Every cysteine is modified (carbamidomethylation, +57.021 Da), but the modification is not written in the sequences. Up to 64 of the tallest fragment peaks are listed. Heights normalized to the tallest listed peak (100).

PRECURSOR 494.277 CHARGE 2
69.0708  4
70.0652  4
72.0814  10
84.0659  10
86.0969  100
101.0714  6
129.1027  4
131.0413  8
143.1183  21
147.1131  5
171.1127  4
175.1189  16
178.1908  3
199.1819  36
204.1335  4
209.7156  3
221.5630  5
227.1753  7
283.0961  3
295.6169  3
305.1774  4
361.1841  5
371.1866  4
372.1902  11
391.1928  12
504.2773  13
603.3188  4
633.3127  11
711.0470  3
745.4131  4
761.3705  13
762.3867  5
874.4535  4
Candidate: ILQEISER, probability 70%; or ILQELSER, probability 30%
I/L variants: identical fragment masses.
Annotated peaks (top candidate): y1 at 175.1189, y3 at 391.1928, y4 at 504.2773, y5 at 633.3127, y6 at 761.3705, y7 at 874.4535, b2 at 227.1753, y6-H2O 2+ at 372.1902, a2 at 199.1819, immonium L/I at 86.0969, immonium Q at 101.0714

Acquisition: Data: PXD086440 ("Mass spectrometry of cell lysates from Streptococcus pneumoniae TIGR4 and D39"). The study's record names Streptococcus pneumoniae TIGR4 and Streptococcus pneumoniae D39. The sample: strain: D39; genotype: wild type; material: cell lysate; extract: size-exclusion fractions 4-5, >10 kDa, SDS-PAGE band. The digesting enzyme was trypsin. Instrument for these spectra: Q Exactive HF.